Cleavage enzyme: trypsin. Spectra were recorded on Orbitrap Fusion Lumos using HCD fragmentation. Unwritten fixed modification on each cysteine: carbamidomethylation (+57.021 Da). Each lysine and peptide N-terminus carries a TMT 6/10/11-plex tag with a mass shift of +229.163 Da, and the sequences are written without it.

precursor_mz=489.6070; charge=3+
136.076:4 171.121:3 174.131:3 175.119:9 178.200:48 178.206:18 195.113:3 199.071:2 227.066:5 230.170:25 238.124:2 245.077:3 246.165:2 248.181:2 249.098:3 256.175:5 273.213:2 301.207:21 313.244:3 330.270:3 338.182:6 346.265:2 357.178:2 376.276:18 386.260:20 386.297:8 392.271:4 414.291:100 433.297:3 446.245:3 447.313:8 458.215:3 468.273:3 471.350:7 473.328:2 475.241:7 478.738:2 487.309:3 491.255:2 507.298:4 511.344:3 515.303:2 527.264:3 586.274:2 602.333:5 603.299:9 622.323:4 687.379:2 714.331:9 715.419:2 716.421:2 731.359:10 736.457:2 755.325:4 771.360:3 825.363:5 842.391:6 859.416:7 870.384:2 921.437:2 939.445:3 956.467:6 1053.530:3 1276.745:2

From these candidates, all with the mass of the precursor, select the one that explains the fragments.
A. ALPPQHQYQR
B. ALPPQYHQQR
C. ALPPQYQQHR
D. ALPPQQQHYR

D (ALPPQQQHYR). b and y ions matched to peaks: 11 for A, 11 for B, 11 for C and 15 for D.

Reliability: very strong, 99%
Fragment matches: Imm-Y (136.08); y1 (175.12); int(PP) (195.11); cleaved tag (230.17); y3++ (238.12); a1 (273.21); b1 (301.21); y2 (338.18); a2 (386.30); b2 (414.29); y3-NH3 (458.22); y3 (475.24); y7++ (478.74); b3 (511.34); y8++ (527.26); y4-NH3 (586.27); y4 (603.30); y5-NH3 (714.33); y5 (731.36); b5 (736.46); y6-NH3 (842.39); y6 (859.42); y7-NH3 (939.45); y7 (956.47); y8 (1053.53)